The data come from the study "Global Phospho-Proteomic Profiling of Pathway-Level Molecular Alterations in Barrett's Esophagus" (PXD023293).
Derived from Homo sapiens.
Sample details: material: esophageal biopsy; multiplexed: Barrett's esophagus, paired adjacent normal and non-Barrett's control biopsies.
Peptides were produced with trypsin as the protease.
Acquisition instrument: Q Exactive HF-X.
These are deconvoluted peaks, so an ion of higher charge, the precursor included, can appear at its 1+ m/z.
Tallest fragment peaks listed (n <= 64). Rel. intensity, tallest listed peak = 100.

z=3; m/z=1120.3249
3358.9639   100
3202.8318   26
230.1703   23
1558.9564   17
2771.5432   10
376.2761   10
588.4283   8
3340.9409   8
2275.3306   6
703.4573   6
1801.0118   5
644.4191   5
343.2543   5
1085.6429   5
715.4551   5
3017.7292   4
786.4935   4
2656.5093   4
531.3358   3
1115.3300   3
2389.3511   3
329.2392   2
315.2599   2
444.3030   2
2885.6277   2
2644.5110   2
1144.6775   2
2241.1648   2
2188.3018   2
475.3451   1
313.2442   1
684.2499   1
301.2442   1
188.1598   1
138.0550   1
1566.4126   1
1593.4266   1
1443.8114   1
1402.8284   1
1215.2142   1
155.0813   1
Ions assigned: [(376.2761, "y1 +K[TMT6plex]"), (475.3451, "y2 +V"), (588.4283, "y3 +L"), (703.4573, "y4 +D"), (1144.6775, "y8"), (1558.9564, "y10 +GK[TMT6plex]"), (2389.3511, "y15"), (2644.5110, "y18 +AAL"), (343.2543, "b1 +[TMT6plex]-L"), (444.3030, "b2 +T"), (531.3358, "b3 +S"), (644.4191, "b4 +L"), (715.4551, "b5 +A"), (786.4935, "b6 +A"), (1085.6429, "b9 +ALD"), (1801.0118, "b13"), (2656.5093, "b19"), (2771.5432, "b20 +D"), (315.2599, "a1"), (3358.9639, "precursor"), (230.1703, "intact tag")]
Peptide candidates:
1. [TMT6plex]-LTSLAAALDENK[TMT6plex]DGK[TMT6plex]VNIDDLVK[TMT6plex] [99%]
Monoisotopic mass: 3357.9531 Da
Precursor error: -0.1 ppm
Backbone bonds with an ion: 14 of 22
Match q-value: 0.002
Species: Homo sapiens
Order taken from the database: A7-L8, E10-D13, G14-K15, V16-D19